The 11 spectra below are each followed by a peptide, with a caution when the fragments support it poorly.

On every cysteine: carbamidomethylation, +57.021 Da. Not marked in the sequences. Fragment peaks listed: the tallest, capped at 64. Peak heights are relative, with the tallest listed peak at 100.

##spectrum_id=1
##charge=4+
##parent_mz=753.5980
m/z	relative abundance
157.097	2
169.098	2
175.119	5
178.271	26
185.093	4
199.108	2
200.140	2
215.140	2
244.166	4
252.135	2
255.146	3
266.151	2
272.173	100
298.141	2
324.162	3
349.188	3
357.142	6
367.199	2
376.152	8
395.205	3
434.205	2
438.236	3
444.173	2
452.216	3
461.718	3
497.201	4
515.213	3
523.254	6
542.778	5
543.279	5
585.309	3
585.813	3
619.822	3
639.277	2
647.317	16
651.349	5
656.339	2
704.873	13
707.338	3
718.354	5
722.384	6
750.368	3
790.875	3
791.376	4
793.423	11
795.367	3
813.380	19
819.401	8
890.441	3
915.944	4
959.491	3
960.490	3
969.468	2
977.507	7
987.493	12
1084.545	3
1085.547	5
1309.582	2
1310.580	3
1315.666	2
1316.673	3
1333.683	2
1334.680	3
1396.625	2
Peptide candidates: none found

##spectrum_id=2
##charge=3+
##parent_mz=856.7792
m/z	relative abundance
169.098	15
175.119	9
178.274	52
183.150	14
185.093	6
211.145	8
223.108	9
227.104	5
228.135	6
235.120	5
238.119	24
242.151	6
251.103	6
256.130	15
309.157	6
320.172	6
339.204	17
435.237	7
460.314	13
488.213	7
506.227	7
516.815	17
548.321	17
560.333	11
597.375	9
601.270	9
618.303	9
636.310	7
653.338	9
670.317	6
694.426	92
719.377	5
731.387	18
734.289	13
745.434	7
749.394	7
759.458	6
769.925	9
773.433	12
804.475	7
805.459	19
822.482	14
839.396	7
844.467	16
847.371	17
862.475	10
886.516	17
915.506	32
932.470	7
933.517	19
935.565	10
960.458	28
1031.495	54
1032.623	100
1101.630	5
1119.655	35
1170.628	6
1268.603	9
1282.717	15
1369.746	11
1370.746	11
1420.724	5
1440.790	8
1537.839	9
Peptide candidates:
1) TS(+79.97)SIHQLIAPASYSPIQPHSLIK (prob. 45%)
2) TSS(+79.97)IHQLIAPASYSPIQPHSLIK (prob. 40%)
3) T(+79.97)SSIHQLIAPASYSPIQPHSLIK (prob. 10%)
Fragment annotation for the leading candidate:
y9+: 1032.623
y6+: 694.426
b9+: 1031.495
y10+: 1119.655
b8+: 960.458
internal-PAS-H2O: 238.119
b9-H3PO4+: 933.517
y7-NH3+: 805.459
y6-NH3++: 339.204
y9++: 516.815
b7+: 847.371
internal-PHSLI: 548.321
internal-AP: 169.098
y11+: 1282.717
internal-PAS: 256.130
y7+: 822.482
internal-PI-CO: 183.150
y4+: 460.314
b6+: 734.289
y12+ isotope: 1370.746
y10++: 560.333
y12+: 1369.746
y8+: 935.565
b8-H3PO4+: 862.475
internal-SY-CO: 223.108
b12-H2O+: 1268.603
y14+: 1537.839
y5+: 597.375
internal-PI: 211.145
y13+: 1440.790
internal-PASYS: 506.227
b6-H3PO4+: 636.310
y7-H2O+: 804.475
b7-H3PO4+: 749.394
a8+: 932.470
internal-PHSL: 435.237
internal-SY: 251.103
internal-QL: 242.151
internal-SP: 185.093
internal-PH: 235.120

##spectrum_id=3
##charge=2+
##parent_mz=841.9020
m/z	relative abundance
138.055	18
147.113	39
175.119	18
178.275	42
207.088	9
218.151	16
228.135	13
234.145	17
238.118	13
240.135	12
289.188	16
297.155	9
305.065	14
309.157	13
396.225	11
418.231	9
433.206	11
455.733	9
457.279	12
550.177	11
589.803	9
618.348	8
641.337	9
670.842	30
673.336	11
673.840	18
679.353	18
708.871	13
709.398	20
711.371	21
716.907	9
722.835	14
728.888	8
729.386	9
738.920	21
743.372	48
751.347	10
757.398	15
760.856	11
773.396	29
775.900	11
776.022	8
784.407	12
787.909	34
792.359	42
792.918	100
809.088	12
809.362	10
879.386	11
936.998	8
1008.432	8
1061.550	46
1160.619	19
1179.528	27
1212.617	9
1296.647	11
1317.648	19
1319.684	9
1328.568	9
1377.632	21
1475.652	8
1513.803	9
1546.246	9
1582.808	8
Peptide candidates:
1) AGVQS(+79.97)VGEKESLEAAK (prob. 98%)
Modifications: phosphorylation on S5
Chemical formula: C67H116N19O29P
Backbone bonds with an ion: 8 of 15
Fragment annotation:
precursor-H3PO4++: 792.918
y10+: 1061.550
y1+: 147.113
y11+: 1160.619
y13-H3PO4++: 679.353
y2+: 218.151
y3+: 289.188
y15-H3PO4++: 757.398
b3+: 228.135
b13-H3PO4+: 1296.647
y4+: 418.231
y7-H2O+: 729.386
y15-H3PO4+: 1513.803
y6+: 618.348
y14-H3PO4++: 728.888

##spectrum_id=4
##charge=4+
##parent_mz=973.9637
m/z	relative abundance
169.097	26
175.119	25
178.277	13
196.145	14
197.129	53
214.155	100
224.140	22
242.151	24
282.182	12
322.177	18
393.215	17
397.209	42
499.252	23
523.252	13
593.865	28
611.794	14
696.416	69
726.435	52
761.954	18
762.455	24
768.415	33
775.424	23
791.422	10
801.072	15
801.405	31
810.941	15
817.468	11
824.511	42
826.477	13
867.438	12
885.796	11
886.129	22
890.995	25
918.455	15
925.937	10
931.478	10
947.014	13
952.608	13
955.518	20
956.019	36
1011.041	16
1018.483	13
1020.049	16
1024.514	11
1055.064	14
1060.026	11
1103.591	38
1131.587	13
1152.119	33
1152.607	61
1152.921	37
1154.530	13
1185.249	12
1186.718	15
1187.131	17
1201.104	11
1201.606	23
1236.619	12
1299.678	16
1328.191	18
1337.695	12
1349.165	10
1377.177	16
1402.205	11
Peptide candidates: no confident match

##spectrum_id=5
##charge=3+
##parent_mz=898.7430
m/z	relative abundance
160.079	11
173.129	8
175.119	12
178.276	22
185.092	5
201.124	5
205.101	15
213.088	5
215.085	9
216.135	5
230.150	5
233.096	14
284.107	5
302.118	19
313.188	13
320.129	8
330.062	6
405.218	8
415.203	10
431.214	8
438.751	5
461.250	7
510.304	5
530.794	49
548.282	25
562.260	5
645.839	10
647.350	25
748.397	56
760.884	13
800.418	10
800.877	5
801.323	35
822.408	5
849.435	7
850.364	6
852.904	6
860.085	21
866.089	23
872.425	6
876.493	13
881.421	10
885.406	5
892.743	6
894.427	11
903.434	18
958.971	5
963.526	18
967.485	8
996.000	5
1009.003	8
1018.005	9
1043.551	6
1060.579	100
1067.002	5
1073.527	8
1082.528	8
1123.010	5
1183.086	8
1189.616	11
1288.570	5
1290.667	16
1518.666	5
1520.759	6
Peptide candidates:
1) MTSLETKTS(+79.97)DTETEPSKTVSTANR (prob. 85%)
2) MTSLETKT(+79.97)SDTETEPSKTVSTANR (prob. 10%)
Modifications: phosphorylation on S9
Chemical formula: C105H181N30O48PS
Backbone bonds with an ion: 14 of 23
Fragment annotation for the leading candidate:
y10+: 1060.579
y7+: 748.397
y10++: 530.794
y6+: 647.350
y5+: 548.282
precursor-H3PO4+++: 866.089
b3-H2O+: 302.118
y17-H3PO4++: 903.434
y9+: 963.526
y12+: 1290.667
a2+: 205.101
b2+: 233.096
internal-PSK: 313.188
y14++: 760.884
y8+: 876.493
y1+: 175.119
y11+: 1189.616
y12++: 645.839
b4-H2O+: 415.203
y19-H3PO4++: 1018.005
b2-H2O+: 215.085
y18-H3PO4++: 967.485
internal-TSLE: 431.214
b3+: 320.129
internal-SL-CO: 173.129
y20-H3PO4++: 1082.528
y4+: 461.250
y14+: 1520.759
precursor-H2O+++: 892.743
y10-NH3+: 1043.551
y16-H3PO4++: 852.904
y8++: 438.751
y19++: 1067.002
y20-NH3++: 1123.010
internal-SK: 216.135
internal-PS: 185.092
b5+: 562.260
internal-SL: 201.124
internal-TK: 230.150

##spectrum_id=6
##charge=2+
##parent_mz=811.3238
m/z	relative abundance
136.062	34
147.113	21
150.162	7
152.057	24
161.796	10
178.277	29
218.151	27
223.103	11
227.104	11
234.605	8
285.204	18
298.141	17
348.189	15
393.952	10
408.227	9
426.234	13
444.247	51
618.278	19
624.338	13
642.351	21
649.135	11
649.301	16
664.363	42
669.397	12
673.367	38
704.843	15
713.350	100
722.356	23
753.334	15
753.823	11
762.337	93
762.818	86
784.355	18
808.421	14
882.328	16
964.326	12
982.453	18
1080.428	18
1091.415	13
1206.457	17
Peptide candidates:
1) KRS(+79.97)PS(+79.97)PS(+79.97)PTPEAK (prob. 95%)
Modifications: phosphorylation on S3, phosphorylation on S5 and phosphorylation on S7
Chemical formula: C59H103N18O29P3
Backbone bonds with an ion: 5 of 12
Fragment annotation:
precursor-H3PO4++: 762.337
y4+: 444.247
y2+: 218.151
y6+: 642.351
y1+: 147.113
b5-H3PO4+: 618.278
b9-H3PO4+: 1080.428
b2+: 285.204
internal-PEA: 298.141
b7-H3PO4+: 882.328
y8-H3PO4+: 808.421
y4-H2O+: 426.234
y6-H2O+: 624.338

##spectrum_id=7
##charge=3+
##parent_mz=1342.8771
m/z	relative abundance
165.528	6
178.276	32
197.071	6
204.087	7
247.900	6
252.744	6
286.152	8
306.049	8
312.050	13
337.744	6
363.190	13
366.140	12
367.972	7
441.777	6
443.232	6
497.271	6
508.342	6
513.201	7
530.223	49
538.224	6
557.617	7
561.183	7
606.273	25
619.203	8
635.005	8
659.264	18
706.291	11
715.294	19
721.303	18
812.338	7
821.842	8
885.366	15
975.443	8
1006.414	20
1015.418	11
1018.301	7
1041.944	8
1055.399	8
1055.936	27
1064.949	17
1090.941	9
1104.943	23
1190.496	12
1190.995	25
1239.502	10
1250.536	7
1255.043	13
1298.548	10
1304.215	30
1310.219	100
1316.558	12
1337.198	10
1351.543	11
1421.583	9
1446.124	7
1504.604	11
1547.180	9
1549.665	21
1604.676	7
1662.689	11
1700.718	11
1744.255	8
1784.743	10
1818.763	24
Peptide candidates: unidentified

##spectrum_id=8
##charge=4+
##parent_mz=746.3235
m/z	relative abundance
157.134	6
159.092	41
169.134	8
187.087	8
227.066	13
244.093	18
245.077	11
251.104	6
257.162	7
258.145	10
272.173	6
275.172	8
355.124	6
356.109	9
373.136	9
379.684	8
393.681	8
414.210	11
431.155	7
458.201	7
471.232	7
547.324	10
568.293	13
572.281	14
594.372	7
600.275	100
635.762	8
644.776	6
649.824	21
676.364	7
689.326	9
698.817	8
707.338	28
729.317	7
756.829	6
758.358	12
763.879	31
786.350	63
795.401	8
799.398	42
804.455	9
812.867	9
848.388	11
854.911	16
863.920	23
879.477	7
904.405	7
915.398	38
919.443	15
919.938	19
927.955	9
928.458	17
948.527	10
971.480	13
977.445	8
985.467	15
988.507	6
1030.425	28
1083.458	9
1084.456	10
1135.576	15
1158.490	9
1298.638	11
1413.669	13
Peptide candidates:
1) GRAEGEWEDQEALDYFS(+79.97)DKESGKQK (prob. 99%)
Modifications: phosphorylation on S17
Chemical formula: C124H185N34O50P
Backbone bonds with an ion: 14 of 24
Fragment annotation:
b6+: 600.275
b7+: 786.350
y14-H3PO4++: 799.398
immonium W: 159.092
b8+: 915.398
y13-H3PO4++: 763.879
b9+: 1030.425
y12-H3PO4++: 707.338
y15-H3PO4++: 863.920
y11-H3PO4++: 649.824
internal-DQ: 244.093
y16-H3PO4++ isotope: 928.458
y17-H3PO4++: 985.467
y10-H3PO4+: 1135.576
a6+: 572.281
y10-H3PO4++: 568.293
y12-H3PO4+: 1413.669
internal-ED-H2O: 227.066
a7+: 758.358
b4+: 414.210
y11-H3PO4+: 1298.638
y14++: 848.388
internal-ED: 245.077
y5+: 547.324
y2-NH3+: 258.145
internal-EDQ: 373.136
y16-H3PO4++: 927.955
y7+: 804.455
b10+: 1158.490
y13++: 812.867
y11++: 698.817
b7++: 393.681
y2+: 275.172
b5+: 471.232
internal-WED: 431.155
y6+: 676.364
y2-H2O+: 257.162
b8++: 458.201
internal-EDQ-H2O: 355.124
y9-H3PO4+: 988.507

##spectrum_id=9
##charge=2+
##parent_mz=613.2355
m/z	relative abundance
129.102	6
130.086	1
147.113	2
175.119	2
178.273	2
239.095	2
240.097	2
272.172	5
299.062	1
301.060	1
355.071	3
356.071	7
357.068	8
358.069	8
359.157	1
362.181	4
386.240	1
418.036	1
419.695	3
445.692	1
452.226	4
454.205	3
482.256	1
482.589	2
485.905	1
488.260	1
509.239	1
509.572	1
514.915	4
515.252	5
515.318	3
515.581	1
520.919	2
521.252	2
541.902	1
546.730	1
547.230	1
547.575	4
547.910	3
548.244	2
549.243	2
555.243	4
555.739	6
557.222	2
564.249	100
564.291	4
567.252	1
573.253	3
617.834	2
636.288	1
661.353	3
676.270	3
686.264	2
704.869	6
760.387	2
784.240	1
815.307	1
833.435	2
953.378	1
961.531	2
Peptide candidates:
1) GYS(+79.97)DRDGYGR (prob. 99%)
Modifications: phosphorylation on S3
Chemical formula: C47H69N16O21P
Backbone bonds with an ion: 5 of 9
Fragment annotation:
precursor-H3PO4++: 564.249
y4+: 452.226
y6++: 362.181
y7++: 419.695
b6-H3PO4+: 676.270
y8-H3PO4++: 454.205
y1+: 175.119
y5-H2O+: 549.243
b9-H3PO4+: 953.378
y5+: 567.252

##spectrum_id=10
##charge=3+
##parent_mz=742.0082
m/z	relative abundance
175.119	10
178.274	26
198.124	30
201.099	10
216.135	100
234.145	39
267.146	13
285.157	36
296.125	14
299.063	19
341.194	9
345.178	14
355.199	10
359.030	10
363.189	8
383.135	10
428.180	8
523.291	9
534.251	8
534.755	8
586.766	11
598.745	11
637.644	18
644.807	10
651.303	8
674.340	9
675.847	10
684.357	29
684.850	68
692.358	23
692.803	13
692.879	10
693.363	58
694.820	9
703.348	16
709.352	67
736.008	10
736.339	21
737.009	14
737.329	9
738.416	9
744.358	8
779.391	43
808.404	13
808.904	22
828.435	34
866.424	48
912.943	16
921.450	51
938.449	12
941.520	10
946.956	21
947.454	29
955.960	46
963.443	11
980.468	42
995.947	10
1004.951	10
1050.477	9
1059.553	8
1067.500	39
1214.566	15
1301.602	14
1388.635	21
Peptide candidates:
1) SKS(+79.97)PEKVSSFSNSSSNKESK (prob. 95%)
Modifications: phosphorylation on S3
Chemical formula: C88H147N26O39P
Backbone bonds with an ion: 14 of 19
Fragment annotation:
b2+: 216.135
precursor-H3PO4+++: 709.352
y17++: 921.450
y8+: 866.424
y18-H3PO4++: 955.960
y7+: 779.391
y9+: 980.468
y10+: 1067.500
y2+: 234.145
b3-H3PO4+: 285.157
b2-H2O+: 198.124
b18-H3PO4++ isotope: 947.454
y6+: 692.358
y15++ isotope: 808.904
precursor-NH3+++: 736.339
b18-H3PO4++: 946.956
y13+: 1388.635
y17-NH3++: 912.943
y11+: 1214.566
y3-H2O+: 345.178
y12+: 1301.602
y15++: 808.404
y9-NH3+: 963.443
precursor-H2O+++: 736.008
y18++: 1004.951
b3+: 383.135
internal-PEK: 355.199
b18++: 995.947
b6+: 737.329
y10-NH3+: 1050.477
y13++: 694.820
b7-H3PO4+: 738.416
y14++: 744.358
y10++: 534.251
y10++ isotope: 534.755
b10-H3PO4+: 1059.553
y3+: 363.189
y12++: 651.303

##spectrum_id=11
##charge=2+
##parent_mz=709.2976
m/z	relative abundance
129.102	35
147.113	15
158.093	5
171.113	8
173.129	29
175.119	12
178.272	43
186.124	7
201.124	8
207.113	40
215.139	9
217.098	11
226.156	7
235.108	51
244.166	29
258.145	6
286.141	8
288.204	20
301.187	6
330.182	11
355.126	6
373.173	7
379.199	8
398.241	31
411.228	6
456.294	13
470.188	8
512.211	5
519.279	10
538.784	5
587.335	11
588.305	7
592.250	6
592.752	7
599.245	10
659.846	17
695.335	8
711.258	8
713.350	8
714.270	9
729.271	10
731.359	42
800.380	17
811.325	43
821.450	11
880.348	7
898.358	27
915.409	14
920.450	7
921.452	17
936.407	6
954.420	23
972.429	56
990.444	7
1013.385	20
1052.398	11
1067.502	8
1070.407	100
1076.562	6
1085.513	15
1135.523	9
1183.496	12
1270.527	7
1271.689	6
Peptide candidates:
1) FSIGDSPDSST(+79.97)PK (prob. 60%)
2) FSIGDSPDSS(+79.97)TPK (prob. 30%)
3) FSIGDS(+79.97)PDSSTPK (prob. 5%)
4) FSIGDSPDS(+79.97)STPK (prob. 5%)
Fragment annotation for the leading candidate:
y10+: 1070.407
y10-H3PO4+: 972.429
b2+: 235.108
y7+: 811.325
a2+: 207.113
y1-H2O+: 129.102
internal-SI-CO: 173.129
y2+: 244.166
y8+: 898.358
y9+: 1013.385
y8-H3PO4+: 800.380
y1+: 147.113
y11-H3PO4+: 1085.513
y9-H3PO4+: 915.409
y11+: 1183.496
y10-H2O+: 1052.398
b2-H2O+: 217.098
b3-H2O+: 330.182
y5+: 599.245
y6+: 714.270
internal-IG: 171.113
internal-IGD: 286.141
internal-SI: 201.124
y7-H3PO4+: 713.350
y2-H2O+: 226.156
y11++ isotope: 592.752
y12+: 1270.527
y8-H2O+: 880.348
internal-SIGD: 373.173
y11++: 592.250
internal-SIG: 258.145
y4+: 512.211

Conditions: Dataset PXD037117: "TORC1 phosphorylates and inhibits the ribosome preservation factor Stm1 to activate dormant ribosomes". Organisms in this study: Saccharomyces cerevisiae and Homo sapiens. Measurements were performed with Orbitrap Fusion Lumos as the instrument.